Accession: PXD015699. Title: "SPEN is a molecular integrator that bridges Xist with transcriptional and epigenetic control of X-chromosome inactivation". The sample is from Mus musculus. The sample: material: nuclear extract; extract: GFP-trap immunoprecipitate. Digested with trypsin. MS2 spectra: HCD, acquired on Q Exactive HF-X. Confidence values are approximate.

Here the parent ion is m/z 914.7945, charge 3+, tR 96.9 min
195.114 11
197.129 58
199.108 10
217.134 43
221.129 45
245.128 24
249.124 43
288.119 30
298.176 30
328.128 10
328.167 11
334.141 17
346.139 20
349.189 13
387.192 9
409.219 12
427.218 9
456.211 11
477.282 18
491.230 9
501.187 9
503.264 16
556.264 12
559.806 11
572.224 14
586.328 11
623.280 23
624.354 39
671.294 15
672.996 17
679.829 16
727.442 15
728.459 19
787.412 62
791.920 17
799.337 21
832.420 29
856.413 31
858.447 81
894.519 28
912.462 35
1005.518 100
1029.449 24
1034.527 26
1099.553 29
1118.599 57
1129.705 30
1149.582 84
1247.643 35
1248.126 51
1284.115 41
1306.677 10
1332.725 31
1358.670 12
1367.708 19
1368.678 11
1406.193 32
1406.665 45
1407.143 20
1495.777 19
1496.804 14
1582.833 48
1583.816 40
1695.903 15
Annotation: y(4) 477.28; y(5) +F 624.35; y(6) +Y 787.41; y(7) +A 858.45; y(8) +F 1005.52; y(8)^2+ 503.26; y(9) +L 1118.60; y(9)^2+ 559.81; y(11) +TL 1332.73; y(12) +Y 1495.78; y(13) +S 1582.83; y(13)^2+ 791.92; y(14) +I 1695.90; y(17)^2+ +EDQ 1034.53; y(19)^2+ +TE 1149.58; y(21)^2+ +PV 1247.64; b(2) +FT 249.12; b(3)-18 328.17; b(9)-18 1029.45; a(2) 221.13; int. PV 197.13; int. TP 199.11; int. TPV 298.18; int. PVTE 427.22; int. PVTEE 556.26; int. PVTEED 671.29
Interpretation: FTPVTEEDQISYTLLFAYFSSRK (confidence 0.99)
PTMs: none; Calculated mass: 2741.3588 Da; Intensity explained: 52%; Bond coverage: 13 of 22; Protein's organism: Mus musculus; Neutral mass: 2741.362 Da